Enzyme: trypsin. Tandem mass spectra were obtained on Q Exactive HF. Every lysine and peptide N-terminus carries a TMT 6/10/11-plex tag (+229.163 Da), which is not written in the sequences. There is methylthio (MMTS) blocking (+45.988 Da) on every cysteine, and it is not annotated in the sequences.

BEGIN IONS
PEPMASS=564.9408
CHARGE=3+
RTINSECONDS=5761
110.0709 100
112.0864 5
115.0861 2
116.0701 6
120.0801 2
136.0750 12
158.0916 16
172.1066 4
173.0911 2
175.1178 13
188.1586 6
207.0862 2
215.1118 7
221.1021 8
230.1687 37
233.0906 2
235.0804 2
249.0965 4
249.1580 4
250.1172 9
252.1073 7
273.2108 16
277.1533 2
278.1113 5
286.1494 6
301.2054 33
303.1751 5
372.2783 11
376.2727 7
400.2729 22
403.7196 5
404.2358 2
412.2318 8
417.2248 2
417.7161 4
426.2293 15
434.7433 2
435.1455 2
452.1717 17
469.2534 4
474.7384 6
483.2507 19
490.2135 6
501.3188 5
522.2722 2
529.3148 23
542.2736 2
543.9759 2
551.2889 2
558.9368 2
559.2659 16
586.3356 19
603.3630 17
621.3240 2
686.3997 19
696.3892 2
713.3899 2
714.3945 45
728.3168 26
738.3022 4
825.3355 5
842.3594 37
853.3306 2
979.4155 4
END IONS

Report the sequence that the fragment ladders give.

A precursor at m/z 564.9408 with charge 3+ means a neutral mass of 1691.801 Da.

y ladder, read from the C-terminal end, beginning with water plus a proton (19.018):
y1 175.1178: +156.1000 = R
y(n) 303.1751: +128.0573 = tentatively Q, or A + G, order unknown
y(n) 452.1717: +148.9966 = C(+45.99)
y(n) 728.3168: +276.1451 = tentatively L/I + Y, order unknown
y(n) 842.3594: +114.0426 = N
y(n) 979.4155: +137.0561 = H
Step from the last y ion to MH+: 713.39 = an unassigned stretch

The b series is read from the N-terminus and starts from a proton (1.007):
b1 301.2054: +300.1981 = A with the terminal +229.16
b2 400.2729: +99.0675 = V
b3 529.3148: +129.0419 = E
b4 586.3356: +57.0208 = G
b5 714.3945: +128.0589 = Q

Putting the steps together: AVEGQHN<gap 276.1451>C<gap 128.0573>R. This is not a full sequence.

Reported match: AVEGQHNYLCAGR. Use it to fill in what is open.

276.1451: YL, 276.147 by calculation
128.0573: AG, 128.059 by calculation
Peptide mass: 1691.807 Da (calculated).

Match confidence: 99%
Fragment assignments: 110.0709 -> imm(H); 112.0864 -> imm(R-NH3); 136.0750 -> imm(Y); 158.0916 -> y1-NH3; 175.1178 -> y1; 215.1118 -> y2-NH3; 230.1687 -> tag ion; 249.1580 -> internal-YL-CO; 250.1172 -> internal-NY-CO; 252.1073 -> internal-HN; 273.2108 -> a1; 277.1533 -> internal-YL; 278.1113 -> internal-NY; 286.1494 -> y3-NH3; 301.2054 -> b1; 303.1751 -> y3; 372.2783 -> a2; 400.2729 -> b2; 417.2248 -> b6-H2O++; 417.7161 -> b6-NH3++; 426.2293 -> b6++; 435.1455 -> y4-NH3; 452.1717 -> y4; 474.7384 -> b7-NH3++; 483.2507 -> b7++; 490.2135 -> y8++; 501.3188 -> a3; 529.3148 -> b3; 558.9368 -> parent-H2O+++; 559.2659 -> parent-NH3+++; 586.3356 -> b4; 621.3240 -> b9++; 686.3997 -> a5; 696.3892 -> b5-H2O; 714.3945 -> b5; 728.3168 -> y6; 825.3355 -> y7-NH3; 842.3594 -> y7; 979.4155 -> y8